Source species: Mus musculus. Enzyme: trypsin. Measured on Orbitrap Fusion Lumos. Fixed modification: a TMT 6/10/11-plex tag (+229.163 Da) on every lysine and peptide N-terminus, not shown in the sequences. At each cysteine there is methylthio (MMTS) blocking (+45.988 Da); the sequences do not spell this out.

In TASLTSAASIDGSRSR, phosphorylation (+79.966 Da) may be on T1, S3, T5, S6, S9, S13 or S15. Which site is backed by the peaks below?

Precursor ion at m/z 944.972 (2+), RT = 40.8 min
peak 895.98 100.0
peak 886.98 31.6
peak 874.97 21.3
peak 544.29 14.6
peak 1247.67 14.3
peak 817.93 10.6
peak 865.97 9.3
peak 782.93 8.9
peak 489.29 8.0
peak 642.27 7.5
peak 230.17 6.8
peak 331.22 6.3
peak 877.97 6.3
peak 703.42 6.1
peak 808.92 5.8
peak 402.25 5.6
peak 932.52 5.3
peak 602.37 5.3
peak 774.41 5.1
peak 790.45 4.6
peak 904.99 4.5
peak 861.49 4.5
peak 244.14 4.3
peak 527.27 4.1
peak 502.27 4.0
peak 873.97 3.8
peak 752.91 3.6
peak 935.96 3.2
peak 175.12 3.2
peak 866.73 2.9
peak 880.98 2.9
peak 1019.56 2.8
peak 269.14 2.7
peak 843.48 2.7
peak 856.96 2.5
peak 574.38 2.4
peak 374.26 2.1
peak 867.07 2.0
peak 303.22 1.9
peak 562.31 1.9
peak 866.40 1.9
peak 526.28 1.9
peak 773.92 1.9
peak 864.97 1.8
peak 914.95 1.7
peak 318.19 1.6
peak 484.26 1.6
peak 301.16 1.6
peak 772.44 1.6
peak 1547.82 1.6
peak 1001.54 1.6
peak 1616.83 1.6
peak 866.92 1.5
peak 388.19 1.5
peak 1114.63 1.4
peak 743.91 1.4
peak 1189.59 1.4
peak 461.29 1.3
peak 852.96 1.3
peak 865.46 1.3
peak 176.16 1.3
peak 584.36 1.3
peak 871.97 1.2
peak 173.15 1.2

Compatible with b14++ at 774.41 and b14 at 1547.82: S15. Not compatible: S13. S15 accounts for y5 at 642.27, b14++ at 774.41 and b11 at 1247.67, which S9 cannot do. Putting the modification on S15 matches y5 at 642.27, b8 at 932.52 and b11 at 1247.67; putting it on S6 does not. With the modification at S15, the peptide reads TASLTSAASIDGSRS(ph)R.

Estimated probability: 0.99
Identified fragments:
| m/z | ion |
|---|---|
| 175.12 | y1 |
| 642.27 | y5 |
| 331.22 | b1 |
| 402.25 | b2 |
| 489.29 | b3 |
| 602.37 | b4 |
| 703.42 | b5 |
| 790.45 | b6 |
| 861.49 | b7 |
| 932.52 | b8 |
| 1019.56 | b9 |
| 1247.67 | b11 |
| 1547.82 | b14 |
| 774.41 | b14++ |
| 244.14 | y2-H3PO4 |
| 544.29 | y5-H3PO4 |
| 1189.59 | y12-H3PO4 |
| 584.36 | b4-H2O |
| 772.44 | b6-H2O |
| 843.48 | b7-H2O |
| 1001.54 | b9-H2O |
| 1114.63 | b10-H2O |
| 1616.83 | b15-H3PO4 |
| 808.92 | b15-H3PO4++ |
| 303.22 | a1 |
| 374.26 | a2 |
| 461.29 | a3 |
| 574.38 | a4 |
| 895.98 | precursor-H3PO4++ |
| 935.96 | precursor-H2O++ |
| 301.16 | int GSR |
| 230.17 | cleaved tag |